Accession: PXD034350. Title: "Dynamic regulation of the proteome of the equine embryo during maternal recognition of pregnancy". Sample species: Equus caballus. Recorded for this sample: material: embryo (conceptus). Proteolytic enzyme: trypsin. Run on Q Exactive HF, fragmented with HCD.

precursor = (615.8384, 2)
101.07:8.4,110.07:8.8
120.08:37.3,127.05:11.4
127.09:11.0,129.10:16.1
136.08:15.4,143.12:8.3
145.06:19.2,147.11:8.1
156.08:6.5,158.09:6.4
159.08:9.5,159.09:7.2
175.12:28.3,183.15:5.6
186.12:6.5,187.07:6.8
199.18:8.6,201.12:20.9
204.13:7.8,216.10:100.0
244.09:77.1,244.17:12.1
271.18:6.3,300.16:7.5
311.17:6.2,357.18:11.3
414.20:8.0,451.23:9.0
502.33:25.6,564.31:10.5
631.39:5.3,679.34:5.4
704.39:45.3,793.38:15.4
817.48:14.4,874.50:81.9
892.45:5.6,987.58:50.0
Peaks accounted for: 145.06 a1; 158.09 y1-NH3; 175.12 y1; 201.12 int(IS); 216.10 a2; 244.09 b2; 271.18 y2-NH3; 357.18 b3; 414.20 b4; 502.33 y4; 704.39 y6; 817.48 y7; 874.50 y8; 987.58 y9
Candidate: (+57.02)-DALGISDTLIR
Certainty: low
Runners-up: D(+57.02)ALGISDTLIR (very low)
Localization is not certain.